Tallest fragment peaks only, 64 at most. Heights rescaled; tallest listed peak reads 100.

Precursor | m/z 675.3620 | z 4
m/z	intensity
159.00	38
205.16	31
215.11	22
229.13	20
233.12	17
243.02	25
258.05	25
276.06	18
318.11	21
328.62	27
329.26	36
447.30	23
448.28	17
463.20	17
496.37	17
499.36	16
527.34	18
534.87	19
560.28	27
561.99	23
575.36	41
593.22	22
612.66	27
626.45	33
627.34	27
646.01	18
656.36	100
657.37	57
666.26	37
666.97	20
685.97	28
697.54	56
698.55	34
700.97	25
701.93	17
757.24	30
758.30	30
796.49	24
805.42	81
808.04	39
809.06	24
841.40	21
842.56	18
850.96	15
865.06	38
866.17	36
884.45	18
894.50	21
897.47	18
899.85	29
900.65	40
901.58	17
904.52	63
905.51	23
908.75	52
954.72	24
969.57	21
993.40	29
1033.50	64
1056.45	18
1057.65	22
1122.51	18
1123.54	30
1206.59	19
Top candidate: KVIDGIAWSNTLTDKGDEVPALVEK
Confidence: confident, 99%
Chemical formula: C120H196N30O40
Calculated mass: 2697.4225 Da
Explained intensity: 25%
Neutral mass: 2697.419 Da
Residues the ladder does not order: K1-D4, G5-I6, T11-K15, G16-D17, E18-V19, P20-V23, E24-K25
Fragment annotation:
159.00 → imm W
276.06 → y2
496.37 → b5-NH3
593.22 → y11^2 or b11^2
626.45 → b6
656.36 → y6
697.54 → b7
808.04 → y15^2
865.06 → y16^2
884.45 → y8
908.75 → y17^2
1056.45 → y10
1122.51 → y21^2

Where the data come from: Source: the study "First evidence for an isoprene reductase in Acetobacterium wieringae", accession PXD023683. Pooled cell aggregates bead-beaten, 30 kDa filter washed, FASP with DTT/iodoacetamide and trypsin; nanoLC C18 30 min gradient, Orbitrap Fusion Lumos positive ESI data-dependent acquisition, label-free. Recorded for this sample: organism: enrichment culture (Acetobacterium wieringae and Comamonas sp.); material: cells; medium: H2/bicarbonate minimal medium; treatment: no isoprene; time: 10 days. Protein digestion was performed with trypsin. The spectra come from Orbitrap Fusion Lumos, and fragmentation was by HCD. MS2 resolution: low (0.5 m/z tolerance).